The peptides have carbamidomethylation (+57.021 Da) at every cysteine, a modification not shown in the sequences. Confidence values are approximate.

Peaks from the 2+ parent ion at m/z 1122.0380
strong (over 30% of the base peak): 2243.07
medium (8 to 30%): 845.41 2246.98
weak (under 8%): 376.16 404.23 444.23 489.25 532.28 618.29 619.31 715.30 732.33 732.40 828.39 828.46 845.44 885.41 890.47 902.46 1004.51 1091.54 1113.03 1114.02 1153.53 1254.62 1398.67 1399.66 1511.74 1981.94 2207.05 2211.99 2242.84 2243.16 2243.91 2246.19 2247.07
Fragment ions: 376.16 = b3, 404.23 = y4, 489.25 = b4, 532.28 = y5, 618.29 = b5, 619.31 = y6, 715.30 = b6-NH3, 732.33 = b6, 732.40 = y7, 828.39 = b7-NH3, 845.41 = b7, 885.41 = b8-NH3, 890.47 = y9, 1004.51 = y10, 1091.54 = y11, 1113.03 = prec-H2O 2+, 1254.62 = y12, 1398.67 = y14, 1511.74 = y15, 1981.94 = y19, 2243.07 = prec
Top hit: FNNIENIGSYSNGTLSQATGR
Assignment confidence: almost certain
Lower-ranked matches: none close
PTMs: none | Calculated mass: 2242.0614 Da | Mass error: +0.0 ppm | Share of listed intensity explained: 77% | Bonds covered: 14 of 20 | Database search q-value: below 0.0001 | Protein: RHS repeat protein (D1632_14120, A0A3M7LB16) | Taxon: Chryseobacterium nematophagum

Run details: Sample from Chryseobacterium nematophagum. Sample details: material: culture supernatant (secreted proteins); genotype: wild type; time: overnight culture; extract: TCA precipitation. The proteins had been digested by trypsin. Instrument | timsTOF HT.